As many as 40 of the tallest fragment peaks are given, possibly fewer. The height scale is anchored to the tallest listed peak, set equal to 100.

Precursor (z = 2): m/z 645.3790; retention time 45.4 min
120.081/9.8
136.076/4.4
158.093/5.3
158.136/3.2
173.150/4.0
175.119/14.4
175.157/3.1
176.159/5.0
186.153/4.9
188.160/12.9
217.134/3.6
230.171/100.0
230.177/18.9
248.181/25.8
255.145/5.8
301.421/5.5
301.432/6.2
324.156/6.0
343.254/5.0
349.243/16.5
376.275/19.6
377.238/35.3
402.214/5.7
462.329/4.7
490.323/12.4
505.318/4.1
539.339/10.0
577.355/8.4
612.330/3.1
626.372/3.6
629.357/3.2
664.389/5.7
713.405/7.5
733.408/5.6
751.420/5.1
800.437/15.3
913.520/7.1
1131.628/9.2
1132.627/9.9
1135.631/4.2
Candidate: (+229.16)-FISSSYK(+229.16) - 99%
Modifications: a TMT 6/10/11-plex tag on the N-terminus and a TMT 6/10/11-plex tag on K7 | Monoisotopic mass: 1288.7433 Da | Intensity explained: 62% | Cleavages seen: 6 of 6 | Taxon: Mus musculus | Precursor neutral mass: 1288.743 Da
Fragment assignments: y1 376.275 | y2 539.339 | y3 626.372 | y4 713.405 | y5 800.437 | y6 913.520 | b1 377.238 | b2 490.323 | b3 577.355 | b4 664.389 | b5 751.420 | b5-H2O 733.408 | a1 349.243 | a2 462.329 | imm. F 120.081 | imm. Y 136.076 | whole tag 230.171

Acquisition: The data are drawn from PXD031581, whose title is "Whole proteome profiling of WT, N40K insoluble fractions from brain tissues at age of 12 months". Sample from Mus musculus. The sample: run type: fraction series; material: hippocampus; time: 12 months of age; extract: RIPA-insoluble fraction (8 M urea, 2% SDS); tmt mix: wild type and N40K transgenic; fraction: 33. The digesting enzyme was trypsin. The instrument was Q Exactive HF, and the fragmentation method was HCD.